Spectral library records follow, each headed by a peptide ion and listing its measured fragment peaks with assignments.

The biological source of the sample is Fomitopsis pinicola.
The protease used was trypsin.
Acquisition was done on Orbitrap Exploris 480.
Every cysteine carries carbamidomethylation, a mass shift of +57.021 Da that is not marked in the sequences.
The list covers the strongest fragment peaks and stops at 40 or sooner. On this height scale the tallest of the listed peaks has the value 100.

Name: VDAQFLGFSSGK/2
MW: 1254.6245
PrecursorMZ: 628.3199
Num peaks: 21
120.081 27 imm(F)
129.102 20 y1-H2O
136.076 17
168.361 7
173.092 9
187.108 12 a2
204.134 11 y2
215.103 15 b2
226.550 100
291.165 11 y3
327.169 10
378.201 11 y4
582.286 24 y6
686.384 29
695.376 20 y7
799.461 10
842.442 18 y8
870.511 11
871.501 13
971.550 33
1156.567 14 y11
Match confidence: 0.99